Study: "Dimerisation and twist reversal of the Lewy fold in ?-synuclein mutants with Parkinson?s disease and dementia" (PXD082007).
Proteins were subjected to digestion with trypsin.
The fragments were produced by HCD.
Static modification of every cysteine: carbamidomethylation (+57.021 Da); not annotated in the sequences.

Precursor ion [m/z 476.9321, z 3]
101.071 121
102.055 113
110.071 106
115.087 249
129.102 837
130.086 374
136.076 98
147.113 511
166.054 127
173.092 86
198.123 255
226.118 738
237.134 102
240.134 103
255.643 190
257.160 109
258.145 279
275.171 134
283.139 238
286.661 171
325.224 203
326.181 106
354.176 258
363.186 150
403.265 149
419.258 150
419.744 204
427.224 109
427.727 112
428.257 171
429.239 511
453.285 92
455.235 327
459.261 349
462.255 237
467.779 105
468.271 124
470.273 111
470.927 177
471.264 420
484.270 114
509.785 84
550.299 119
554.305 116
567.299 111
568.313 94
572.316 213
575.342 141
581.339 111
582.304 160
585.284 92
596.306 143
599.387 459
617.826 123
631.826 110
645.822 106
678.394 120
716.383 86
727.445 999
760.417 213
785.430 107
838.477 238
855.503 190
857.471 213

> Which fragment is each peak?
y1 +K at 147.113, y3 +SE at 363.186, y4 +V at 462.255, y5 +I at 575.342, y7 +GQ at 760.417, y8 +P at 857.471, y8++ at 429.239, b4 at 471.264, b5 +T at 572.316, b5++ at 286.661, b8++ +PGQ at 427.727, b9++ +I at 484.270, y1-H2O at 129.102, y1-NH3 at 130.086, y2-H2O at 258.145, y3-H2O++ at 173.092, b5-H2O at 554.305, b6-H2O++ at 326.181, b11-H2O++ at 568.313, precursor-H2O+++ at 470.927, internal PGQ at 283.139, Imm-Q at 101.071, Imm-E at 102.055

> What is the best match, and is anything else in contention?
REGKTPGQIVSEK, probability 99%

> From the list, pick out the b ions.
b4, b5, b8 and b9.